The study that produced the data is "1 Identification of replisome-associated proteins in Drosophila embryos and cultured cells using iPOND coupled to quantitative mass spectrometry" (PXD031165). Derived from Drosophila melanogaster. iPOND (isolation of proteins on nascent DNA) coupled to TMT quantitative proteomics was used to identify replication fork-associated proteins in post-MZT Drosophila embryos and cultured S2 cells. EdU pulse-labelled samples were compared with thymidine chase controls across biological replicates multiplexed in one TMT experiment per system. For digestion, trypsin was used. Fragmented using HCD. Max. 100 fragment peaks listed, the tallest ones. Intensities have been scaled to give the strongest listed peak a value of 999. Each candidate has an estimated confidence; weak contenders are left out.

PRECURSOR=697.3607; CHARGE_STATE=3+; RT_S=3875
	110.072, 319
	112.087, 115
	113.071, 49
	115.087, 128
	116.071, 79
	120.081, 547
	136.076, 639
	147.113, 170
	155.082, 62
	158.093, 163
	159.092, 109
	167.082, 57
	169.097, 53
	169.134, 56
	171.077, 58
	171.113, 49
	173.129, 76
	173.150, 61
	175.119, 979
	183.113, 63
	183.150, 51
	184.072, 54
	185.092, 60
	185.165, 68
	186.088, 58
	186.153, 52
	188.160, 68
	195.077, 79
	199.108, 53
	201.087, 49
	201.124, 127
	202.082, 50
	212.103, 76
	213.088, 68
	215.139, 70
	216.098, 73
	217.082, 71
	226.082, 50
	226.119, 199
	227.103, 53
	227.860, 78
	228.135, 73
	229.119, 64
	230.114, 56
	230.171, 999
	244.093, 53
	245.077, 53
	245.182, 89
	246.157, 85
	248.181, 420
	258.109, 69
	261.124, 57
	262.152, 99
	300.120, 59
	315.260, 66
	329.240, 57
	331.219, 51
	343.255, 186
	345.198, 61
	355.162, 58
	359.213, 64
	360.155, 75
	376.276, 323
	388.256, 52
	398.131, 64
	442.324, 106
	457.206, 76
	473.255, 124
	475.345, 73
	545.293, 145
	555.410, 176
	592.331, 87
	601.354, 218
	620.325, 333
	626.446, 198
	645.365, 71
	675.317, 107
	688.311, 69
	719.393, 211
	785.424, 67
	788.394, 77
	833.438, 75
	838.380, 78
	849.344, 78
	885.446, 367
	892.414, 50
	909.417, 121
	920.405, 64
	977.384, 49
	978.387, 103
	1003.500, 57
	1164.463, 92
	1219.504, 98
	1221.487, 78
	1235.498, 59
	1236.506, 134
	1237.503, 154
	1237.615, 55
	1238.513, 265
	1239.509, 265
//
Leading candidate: [+229.1629]-ENFVNSTALPQEDLQR
Confidence: very strong, 99%
Formula: C87[13C]4H145N24[15N]O31
Monoisotopic mass: 2089.0643 Da
Mass error: -1.9 ppm
Intensity explained: 33%
Bond coverage: 8 of 15
Species: Drosophila melanogaster
Residues the ladder does not order: S6-L9, Q11-Q15
Fragment matches: 175.12 -> y1; 788.39 -> y6; 885.45 -> y7; 359.21 -> b1; 473.26 -> b2; 620.33 -> b3; 719.39 -> b4; 833.44 -> b5; 158.09 -> y1-17; 1003.50 -> b7-18; 331.22 -> a1; 592.33 -> a3; 355.16 -> int PQE; 112.09 -> immonium R-17; 120.08 -> immonium F; 230.17 -> whole tag